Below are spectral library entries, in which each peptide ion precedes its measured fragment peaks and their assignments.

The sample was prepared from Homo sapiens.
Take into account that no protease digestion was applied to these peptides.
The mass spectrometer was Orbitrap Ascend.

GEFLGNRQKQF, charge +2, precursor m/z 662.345
112.050 2
118.123 4
120.081 11 imm(F)
129.102 3
133.086 1
136.062 2
136.076 2
141.066 2
152.057 3
159.077 2 a2
166.087 2 y1
182.081 1
184.074 2
187.071 3 b2
205.097 2
231.098 1
231.113 1
233.165 2
239.149 1
276.134 4 y2-H2O
277.118 5 y2-NH3
289.119 2
294.144 2 y2
330.060 1
334.140 10 b3
368.127 1
477.767 1
486.772 2
495.315 1
495.779 3 y8++
518.214 1
524.289 2
562.281 1
563.315 1
584.326 4
601.350 1
608.076 1
611.235 1
644.268 2
644.356 1
644.826 1
653.292 1
697.412 2
712.383 2
723.106 1
776.426 3
820.444 5 y6
837.372 1
844.478 2
859.451 2
860.435 3 y7-NH3
877.465 22 y7
902.449 4 b8
919.478 3
990.549 4 y8
991.541 2
1030.543 24 b9
1137.625 12 y9
1140.591 11 b10-H2O
1158.602 28 b10
1176.613 6
1304.574 4
1306.662 16
1323.681 100 precursor
Confidence: 0.99

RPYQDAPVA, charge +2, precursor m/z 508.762
129.102 1
136.076 1 imm(Y)
169.134 8 int PV-CO
197.129 4 int PV
254.161 4 b2
286.176 9 y3
357.665 1 b6-NH3++
417.224 1 b3
545.284 1 b4
660.310 31 b5
703.351 6 a6
713.338 2 b6-H2O
731.348 100 b6
811.381 1 b7-NH3
812.475 2
828.400 17 b7
899.475 3 a8
927.468 7 b8
928.349 2
999.381 3
999.536 2
1015.476 8
1016.564 19
Confidence: 0.99

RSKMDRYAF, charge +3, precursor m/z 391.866
110.071 15
115.086 2
120.081 43 imm(F)
129.102 9
132.102 2
136.076 15 imm(Y)
149.023 100
157.134 2
165.055 6
166.086 5 y1
167.034 2
177.102 3
182.081 5
183.150 3
188.071 3
199.119 2
211.144 3
214.143 2
221.093 2
243.136 2 b4-H2O++
251.092 2
251.151 3
261.167 2
271.834 2
279.134 17
304.188 4
309.843 3
310.177 4
336.079 2
338.219 4
366.697 2
372.236 4 b3
376.531 3
387.706 6 b6++
398.720 2
404.708 3
410.715 2
426.231 2
435.200 2 int DRY
439.752 3
442.732 3
444.304 4
447.227 2
461.232 2
469.240 3 b7++
470.255 2
482.767 2
491.262 2
507.253 4
513.761 4
530.309 3
556.282 2 y4
599.324 2
618.301 2 b5
650.365 2
671.318 4 y5
784.135 9
802.360 3 y6
909.473 8
980.509 41 a8
1008.505 10 b8
1012.680 2
1041.492 4
1058.604 6
Confidence: 0.99

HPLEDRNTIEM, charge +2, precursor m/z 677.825
110.071 11 imm(H)
112.051 1
118.123 5
136.062 2
136.076 1
150.058 1 y1
152.057 2
182.081 1
183.149 2
184.073 2
231.098 1
235.119 15 b2
261.090 3 y2-H2O
330.058 1
330.192 5 b3-H2O
391.695 1
413.707 2
428.176 2
456.255 1
459.236 1 b4-H2O
529.774 1 b9-H2O++
538.778 3 b9++
580.294 1
609.294 3 y10++
609.796 6
611.319 1
660.351 6
669.321 10
763.376 2 y6
878.407 3 y7
887.221 1
912.449 1
939.492 5
997.489 3
1007.441 10 y8
1068.533 8
1076.541 1 b9
1120.529 19 y9
1187.578 5 b10-H2O
1205.588 14 b10
1217.582 35 y10
1250.860 1
1336.630 100
1354.641 62 precursor
Confidence: 0.99

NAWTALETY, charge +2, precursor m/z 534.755
120.081 100
123.044 6
129.102 21
132.102 6
133.032 6
135.035 8
136.076 54 imm(Y)
141.066 9
150.059 14
158.093 11 a2
165.055 35
166.087 35
182.081 62 y1
186.088 7 b2
188.071 27
191.118 27
203.103 9
205.098 10
213.087 6
219.113 9
221.084 8
231.098 12
237.091 6
237.124 9
249.161 6
263.142 9
265.120 8 y2-H2O
265.164 18
283.129 40 y2
292.130 9
317.176 30
320.125 7
369.176 8
372.168 12 b3
376.151 10
430.165 6
445.210 7
452.278 11
461.712 13
468.715 6
473.216 8 b4
498.258 7
499.300 6
507.246 6 y4-H2O
517.188 6
526.242 13 precursor-NH3++
544.250 11 b5
609.344 14
639.326 6 b6-H2O
640.312 8 b6-NH3
657.338 8 b6
681.315 8
685.444 6
717.339 9
737.439 21
750.325 9
769.360 6 b7-NH3
786.379 9 b7
789.428 6
837.458 10
850.521 11
865.405 10 y7-H2O
887.424 7 b8
1068.625 60
Confidence: 0.99

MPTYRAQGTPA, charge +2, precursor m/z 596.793
129.102 4
136.076 5 imm(Y)
141.102 3
159.113 2
161.092 8
171.113 3
181.097 2
183.149 3
187.108 98 y2
188.071 2
201.106 4 a2
212.103 3
231.097 2
288.156 3 y3
330.148 2 b3
355.069 2
357.069 5
423.709 3 y8-NH3++
494.738 5 b9-H2O++
498.750 2
502.758 3
503.743 3 b9++
508.255 2
516.761 3
530.266 2
537.253 3
543.266 2 b10-H2O++
575.280 3
579.281 2
700.374 3 y7
778.378 3
819.408 2
820.412 4 a7
829.392 3
831.411 3
846.410 6 y8-NH3
847.432 4
848.406 8 b7
857.425 7
863.434 4 y8
875.438 25
897.419 5
898.409 2
900.447 2
905.432 6 b8
915.430 64
933.443 50
946.470 4 y9-H2O
961.460 3
962.454 24
964.487 26 y9
978.484 40 a9
986.499 8
988.467 26 b9-H2O
1004.488 2
1006.478 100 b9
1014.506 15
1032.514 8
1043.531 16 y10-H2O
1044.520 3 y10-NH3
1051.640 2
1061.538 49 y10
1103.543 7
1174.564 18
Confidence: 0.99